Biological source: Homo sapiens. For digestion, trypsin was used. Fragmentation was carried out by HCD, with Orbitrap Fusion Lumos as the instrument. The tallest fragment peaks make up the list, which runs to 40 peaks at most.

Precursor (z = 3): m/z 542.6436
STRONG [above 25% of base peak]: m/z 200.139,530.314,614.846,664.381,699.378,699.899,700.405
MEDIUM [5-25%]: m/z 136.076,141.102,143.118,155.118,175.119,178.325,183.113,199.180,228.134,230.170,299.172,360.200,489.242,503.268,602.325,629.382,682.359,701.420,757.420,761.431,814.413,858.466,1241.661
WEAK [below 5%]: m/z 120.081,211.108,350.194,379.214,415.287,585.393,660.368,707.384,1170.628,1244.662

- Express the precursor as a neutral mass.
  A neutral mass of 1624.909 Da follows from (m/z − 1.00728) × 3.

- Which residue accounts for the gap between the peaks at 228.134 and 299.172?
  The match is alanine (A): gap 71.038, residue mass 71.037.

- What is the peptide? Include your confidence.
  NIAVGK[+229.1629]DPLEGQR
ID confidence: 99%

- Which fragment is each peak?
  175.119  y1
200.139  a2
211.108  b2-NH3
228.134  b2
230.170  tag ion
299.172  b3
350.194  y6 2+
360.200  y3
415.287  GK[+229.1629] internal
489.242  y4
530.314  GK[+229.1629]D internal
585.393  AVGK[+229.1629] internal
602.325  y5
614.846  y9 2+
629.382  VGK[+229.1629]D internal
664.381  y10 2+
682.359  y6-NH3
699.378  y6
699.899  y11 2+
700.405  y11 2+ isotope
814.413  y7

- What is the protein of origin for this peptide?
  AH receptor-interacting protein (AIP, O00170), residues 107 to 119.

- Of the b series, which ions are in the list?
  b2 and b3.